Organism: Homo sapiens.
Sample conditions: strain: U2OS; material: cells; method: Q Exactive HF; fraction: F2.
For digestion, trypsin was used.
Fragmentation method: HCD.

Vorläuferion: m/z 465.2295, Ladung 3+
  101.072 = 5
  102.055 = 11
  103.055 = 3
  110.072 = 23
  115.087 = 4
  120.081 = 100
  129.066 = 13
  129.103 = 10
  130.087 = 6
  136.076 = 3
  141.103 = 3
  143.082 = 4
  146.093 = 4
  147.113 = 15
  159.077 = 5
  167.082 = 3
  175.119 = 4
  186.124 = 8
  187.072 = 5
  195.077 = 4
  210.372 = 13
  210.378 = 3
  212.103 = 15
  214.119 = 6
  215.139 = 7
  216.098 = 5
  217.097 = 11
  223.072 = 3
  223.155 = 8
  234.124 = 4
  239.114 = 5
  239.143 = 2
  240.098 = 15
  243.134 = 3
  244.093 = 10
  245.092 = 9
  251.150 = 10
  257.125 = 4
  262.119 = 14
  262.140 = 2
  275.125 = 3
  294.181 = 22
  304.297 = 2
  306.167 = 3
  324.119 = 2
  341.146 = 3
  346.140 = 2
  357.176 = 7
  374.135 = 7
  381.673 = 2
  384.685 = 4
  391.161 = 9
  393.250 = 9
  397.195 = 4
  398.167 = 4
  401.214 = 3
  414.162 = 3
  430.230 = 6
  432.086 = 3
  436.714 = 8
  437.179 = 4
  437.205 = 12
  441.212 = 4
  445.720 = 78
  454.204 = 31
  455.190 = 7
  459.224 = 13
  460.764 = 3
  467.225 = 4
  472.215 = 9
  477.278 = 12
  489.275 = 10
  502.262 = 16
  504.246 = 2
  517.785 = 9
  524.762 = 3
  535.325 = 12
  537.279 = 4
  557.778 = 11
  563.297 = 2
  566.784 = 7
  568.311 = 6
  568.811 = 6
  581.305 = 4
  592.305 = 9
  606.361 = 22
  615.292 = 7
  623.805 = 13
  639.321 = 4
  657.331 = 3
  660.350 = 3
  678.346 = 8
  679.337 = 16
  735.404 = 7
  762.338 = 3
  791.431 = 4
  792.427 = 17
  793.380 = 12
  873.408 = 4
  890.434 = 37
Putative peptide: FNELPNSDSSRK
Match probability: 0.99
Elemental formula: C58H92N18O22
Theoretical neutral mass: 1392.6634 Da
Backbone bonds with an ion: 9 of 11
From protein: DNA mismatch repair protein Mlh3 (MLH3, Q9UHC1)
Protein positions: 896-907
Labelled peaks: immonium F (120.081), y8++ (445.720), y8+ (890.434), y6+ (679.337), y9++ (502.262), internal PN (212.103), y1+ (147.113), b2+ (262.119), precursor-H2O+++ (459.224), y11++ (623.805), y4+ (477.278), y8-NH3++ (437.205), y7+ (793.380), immonium E (102.055), y10-H2O++ (557.778), internal NE (244.093), y1-H2O+ (129.103), b3+ (391.161), y5+ (592.305), b2-NH3+ (245.092), y8-H2O++ (436.714), internal EL-CO (215.139), b3-NH3+ (374.135), internal NEL (357.176), y10++ (566.784), y1-NH3+ (130.087), internal NE-CO (216.098), y7++ (397.195), y8-NH3+ (873.408), a2+ (234.124), internal PNSD (414.162), internal EL (243.134), b4+ (504.246), y4++ (239.143)